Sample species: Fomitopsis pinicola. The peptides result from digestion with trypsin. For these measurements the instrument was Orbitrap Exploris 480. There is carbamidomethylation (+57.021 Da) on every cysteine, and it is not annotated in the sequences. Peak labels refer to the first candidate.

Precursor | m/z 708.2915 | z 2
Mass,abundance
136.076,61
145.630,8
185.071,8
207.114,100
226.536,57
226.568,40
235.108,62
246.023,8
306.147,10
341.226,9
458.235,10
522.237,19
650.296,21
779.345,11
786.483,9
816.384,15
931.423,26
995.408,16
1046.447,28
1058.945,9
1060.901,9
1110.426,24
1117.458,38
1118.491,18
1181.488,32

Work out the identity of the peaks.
{"522.24": "y4", "650.30": "y5", "779.35": "y6", "995.41": "y8", "1110.43": "y9", "1181.49": "y10", "235.11": "b2", "306.15": "b3", "458.24": "y4-64", "816.38": "y7-64", "931.42": "y8-64", "1046.45": "y9-64", "207.11": "a2", "136.08": "imm. Y"}

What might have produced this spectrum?
AYADDTEQAEM[+15.9949]R
Match probability: 0.99

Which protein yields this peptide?
glutamate--tRNA ligase (DAEQUDRAFT_778628, A0A165RZP8, Daedalea quercina), residues 271 to 282 (not unique: other genes encoding it, 1).